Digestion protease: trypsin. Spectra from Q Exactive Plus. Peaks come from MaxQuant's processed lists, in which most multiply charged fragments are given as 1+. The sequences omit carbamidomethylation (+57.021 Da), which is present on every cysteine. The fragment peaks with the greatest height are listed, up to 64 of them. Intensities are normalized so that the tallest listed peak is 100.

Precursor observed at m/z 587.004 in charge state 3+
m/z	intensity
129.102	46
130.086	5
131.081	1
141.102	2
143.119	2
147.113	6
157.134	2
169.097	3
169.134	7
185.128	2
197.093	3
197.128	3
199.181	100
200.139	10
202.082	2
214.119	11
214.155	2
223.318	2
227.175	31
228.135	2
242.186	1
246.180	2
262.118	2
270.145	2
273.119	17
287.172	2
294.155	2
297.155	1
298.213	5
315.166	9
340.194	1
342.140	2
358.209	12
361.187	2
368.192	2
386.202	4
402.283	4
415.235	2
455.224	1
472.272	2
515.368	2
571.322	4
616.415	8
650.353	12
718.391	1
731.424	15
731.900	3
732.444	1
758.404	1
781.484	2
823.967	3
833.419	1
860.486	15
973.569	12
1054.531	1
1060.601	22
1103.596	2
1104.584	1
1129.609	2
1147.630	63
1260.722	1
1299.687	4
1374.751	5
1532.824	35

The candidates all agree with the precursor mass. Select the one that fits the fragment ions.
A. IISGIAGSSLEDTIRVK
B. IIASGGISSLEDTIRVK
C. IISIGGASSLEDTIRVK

Answer: B
b and y ions matched: 11 for A, 14 for B and 11 for C.

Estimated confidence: very high, 99%
Explained peaks:
- a2, 199.181
- y10, 1147.630
- y1-H2O, 129.102
- y15, 1532.824
- b2, 227.175
- y9, 1060.601
- int(ASGG), 273.119
- y7, 860.486
- y8, 973.569
- int(SGGI), 315.166
- y5, 616.415
- y1, 147.113
- y1-NH3, 130.086
- y13, 1374.751
- b3, 298.213
- y3, 402.283
- int(IA-CO), 157.134
- y2, 246.180
- y4, 515.368
- int(GGI), 228.135
- int(SGG), 202.082
- int(IA), 185.128
- y15-NH3++, 758.404
- y11, 1260.722